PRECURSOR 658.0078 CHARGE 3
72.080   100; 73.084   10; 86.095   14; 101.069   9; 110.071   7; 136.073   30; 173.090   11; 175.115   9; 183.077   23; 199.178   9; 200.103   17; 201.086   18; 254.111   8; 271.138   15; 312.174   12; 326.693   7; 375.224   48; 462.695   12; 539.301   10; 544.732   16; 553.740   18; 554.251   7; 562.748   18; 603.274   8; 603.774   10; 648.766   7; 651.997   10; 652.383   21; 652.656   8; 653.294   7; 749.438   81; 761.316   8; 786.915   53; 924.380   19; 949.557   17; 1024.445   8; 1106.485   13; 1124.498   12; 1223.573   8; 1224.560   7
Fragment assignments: none
Top hit: unidentified

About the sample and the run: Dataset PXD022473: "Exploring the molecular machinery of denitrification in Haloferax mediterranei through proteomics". Biological source: Haloferax mediterranei ATCC 33500. Sample conditions: strain: R-4 (ATCC 33500); material: membrane fraction (detergent micelles); genotype: wild type; treatment: anaerobic with 50 mM nitrate (denitrifying); time: 6 days anaerobic incubation; medium: 20% salt water with 0.5% yeast extract; extract: Triton X-100 solubilised membrane proteins; method: reversed-phase peptide LC, positive ESI QTOF, Auto MS/MS. Proteolysis was carried out with trypsin. The experiment used CID for fragmentation.